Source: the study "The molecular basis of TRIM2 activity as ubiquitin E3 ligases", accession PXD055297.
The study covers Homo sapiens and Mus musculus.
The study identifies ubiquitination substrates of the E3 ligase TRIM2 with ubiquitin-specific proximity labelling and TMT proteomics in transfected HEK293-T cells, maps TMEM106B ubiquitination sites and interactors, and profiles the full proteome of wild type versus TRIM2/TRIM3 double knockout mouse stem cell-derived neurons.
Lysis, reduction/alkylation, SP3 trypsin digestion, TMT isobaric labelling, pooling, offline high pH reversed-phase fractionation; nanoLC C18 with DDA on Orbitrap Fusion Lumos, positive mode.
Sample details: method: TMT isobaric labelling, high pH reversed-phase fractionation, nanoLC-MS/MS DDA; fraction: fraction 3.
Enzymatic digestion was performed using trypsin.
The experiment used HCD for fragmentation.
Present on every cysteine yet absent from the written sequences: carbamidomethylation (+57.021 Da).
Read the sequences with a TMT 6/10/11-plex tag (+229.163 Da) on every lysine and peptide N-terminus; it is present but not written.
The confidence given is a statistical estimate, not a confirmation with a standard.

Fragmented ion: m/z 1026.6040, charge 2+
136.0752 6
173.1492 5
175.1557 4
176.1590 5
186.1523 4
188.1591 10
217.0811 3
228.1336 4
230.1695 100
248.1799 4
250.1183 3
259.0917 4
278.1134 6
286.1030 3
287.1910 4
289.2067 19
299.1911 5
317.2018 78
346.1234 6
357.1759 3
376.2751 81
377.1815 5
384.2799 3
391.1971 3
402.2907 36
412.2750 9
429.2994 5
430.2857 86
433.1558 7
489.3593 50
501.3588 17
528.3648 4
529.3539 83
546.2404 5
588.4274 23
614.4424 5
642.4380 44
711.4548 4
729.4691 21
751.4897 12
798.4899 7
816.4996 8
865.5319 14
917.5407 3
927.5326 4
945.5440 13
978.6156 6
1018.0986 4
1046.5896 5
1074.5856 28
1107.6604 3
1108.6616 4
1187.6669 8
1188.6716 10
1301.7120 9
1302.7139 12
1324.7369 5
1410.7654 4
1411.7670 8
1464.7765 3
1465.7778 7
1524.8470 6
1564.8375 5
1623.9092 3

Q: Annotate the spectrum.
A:
mz,ion
376.2751,y1
489.3593,y2
588.4274,y3
751.4897,y4
865.5319,y5
978.6156,y6
1107.6604,y7
1410.7654,y10
317.2018,b1
430.2857,b2
529.3539,b3
642.4380,b4
729.4691,b5
816.4996,b6
945.5440,b7
1074.5856,b8
1187.6669,b9
1301.7120,b10
1464.7765,b11
412.2750,b2-H2O
711.4548,b5-H2O
798.4899,b6-H2O
927.5326,b7-H2O
289.2067,a1
402.2907,a2
501.3588,a3
614.4424,a4
1046.5896,a8
217.0811,internal SE
228.1336,internal IN
250.1183,internal NY-CO
259.0917,internal EE
278.1134,internal NY
346.1234,internal SEE
357.1759,internal EIN
377.1815,internal NYV
391.1971,internal INY
433.1558,internal SSEE
136.0752,immonium Y
230.1695,intact tag
1188.6716,b9 isotope
1302.7139,b10 isotope

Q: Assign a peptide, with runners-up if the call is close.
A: SIVLSSEEINYVIK 0.99